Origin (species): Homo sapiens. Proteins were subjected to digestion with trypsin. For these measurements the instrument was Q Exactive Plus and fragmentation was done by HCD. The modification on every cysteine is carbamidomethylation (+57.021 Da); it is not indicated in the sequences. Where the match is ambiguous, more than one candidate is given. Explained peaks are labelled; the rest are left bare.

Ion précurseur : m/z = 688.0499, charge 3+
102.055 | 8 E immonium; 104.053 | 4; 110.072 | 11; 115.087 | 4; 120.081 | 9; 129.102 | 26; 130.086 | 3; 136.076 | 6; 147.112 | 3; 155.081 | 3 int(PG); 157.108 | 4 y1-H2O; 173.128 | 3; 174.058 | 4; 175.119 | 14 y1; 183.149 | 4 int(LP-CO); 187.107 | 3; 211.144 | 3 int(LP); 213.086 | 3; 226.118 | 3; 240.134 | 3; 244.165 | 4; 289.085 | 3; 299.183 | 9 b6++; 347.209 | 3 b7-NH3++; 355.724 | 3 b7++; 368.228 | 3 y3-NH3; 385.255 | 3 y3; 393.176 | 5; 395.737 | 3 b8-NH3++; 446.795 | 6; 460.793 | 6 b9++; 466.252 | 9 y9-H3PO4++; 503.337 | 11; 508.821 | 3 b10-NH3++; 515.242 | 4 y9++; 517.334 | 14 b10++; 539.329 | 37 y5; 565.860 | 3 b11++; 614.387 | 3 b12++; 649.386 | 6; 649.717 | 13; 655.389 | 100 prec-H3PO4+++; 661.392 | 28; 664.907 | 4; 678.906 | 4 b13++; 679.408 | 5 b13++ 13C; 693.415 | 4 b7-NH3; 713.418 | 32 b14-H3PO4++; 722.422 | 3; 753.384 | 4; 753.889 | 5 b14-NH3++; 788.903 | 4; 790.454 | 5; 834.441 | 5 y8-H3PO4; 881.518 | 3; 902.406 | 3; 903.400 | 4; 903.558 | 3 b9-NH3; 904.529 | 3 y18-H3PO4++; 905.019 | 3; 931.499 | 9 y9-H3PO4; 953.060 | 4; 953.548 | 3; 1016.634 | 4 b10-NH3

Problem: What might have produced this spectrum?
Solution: RGGGLRLPLLPPES[Phospho]PGPLR
Confidence: confident
Next best: none found

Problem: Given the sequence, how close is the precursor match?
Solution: Theoretical m/z 688.0489; mass error +1.5 ppm.